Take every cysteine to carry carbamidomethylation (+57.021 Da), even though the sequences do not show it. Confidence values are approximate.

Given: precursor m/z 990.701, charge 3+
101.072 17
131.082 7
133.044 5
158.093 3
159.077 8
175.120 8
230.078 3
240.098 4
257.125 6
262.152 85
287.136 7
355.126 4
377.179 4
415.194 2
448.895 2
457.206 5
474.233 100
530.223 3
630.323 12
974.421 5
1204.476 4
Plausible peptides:
- SAQQDSDSDGQGDACDEDDDNDGVPDSR, probability 0.90
Theoretical neutral mass: 2969.0609 Da | Matched intensity: 97% | Bonds covered: 11 of 27 | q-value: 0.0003 | Protein: Cartilage oligomeric matrix protein (COMP, F6U3D3) | Position in protein: 458-485 | Protein's organism: Equus caballus | Precursor neutral mass: 2969.081 Da
Interpreted peaks:
474.233,y4
262.152,y2
101.072,Imm-Q
630.323,y6
175.120,y1
159.077,b2
287.136,b3
131.082,a2
257.125,int QQ
974.421,y9
133.044,Imm-C(cam)
457.206,y4-NH3
377.179,y3
1204.476,y11
530.223,b5
230.078,int DN
158.093,y1-NH3
415.194,b4

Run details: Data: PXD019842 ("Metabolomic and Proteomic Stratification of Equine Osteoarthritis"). The material is from Equus caballus. The sample: material: synovial fluid; extract: ProteoMiner depleted. Proteins were subjected to digestion with trypsin. These spectra were measured on Q Exactive.